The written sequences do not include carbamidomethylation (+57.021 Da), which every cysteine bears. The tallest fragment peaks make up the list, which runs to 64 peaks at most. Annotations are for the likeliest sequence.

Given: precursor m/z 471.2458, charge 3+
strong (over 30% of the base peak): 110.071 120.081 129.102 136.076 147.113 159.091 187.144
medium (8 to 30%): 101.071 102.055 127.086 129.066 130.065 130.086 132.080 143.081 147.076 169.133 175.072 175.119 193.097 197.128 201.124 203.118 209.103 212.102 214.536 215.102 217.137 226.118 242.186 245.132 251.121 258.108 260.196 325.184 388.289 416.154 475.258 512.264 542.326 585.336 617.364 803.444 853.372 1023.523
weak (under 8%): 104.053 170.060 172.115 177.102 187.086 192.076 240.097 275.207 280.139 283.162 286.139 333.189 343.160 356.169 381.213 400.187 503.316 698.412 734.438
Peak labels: y1 147.113 | y2 275.207 | y3 388.289 | y4 503.316 | y5 617.364 | y6 803.444 | y8 1023.523 | y8^2 512.264 | b2 175.072 | y1-18 129.102 | y1-17 130.086 | b3-18 258.108 | a2 147.076 | internal NDL 343.160 | internal WND 416.154 | Imm-Y 136.076 | Imm-W 159.091
Proposed peptide: SSTIGYWNDLKK - 99%
Mods: none
Matched intensity: 36%
Bonds covered: 8 of 11
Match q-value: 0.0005
Protein: lysozyme (DPMN_110261, A0A9D4KBR2)
Residues: 132-143
Taxon: Dreissena polymorpha
Observed mass: 1410.716 Da
Order taken from the database: T3-I4, G5-Y6

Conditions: Biological source: Dreissena polymorpha. Proteins were cut into peptides with trypsin. Measurements were performed with Q Exactive HF as the instrument.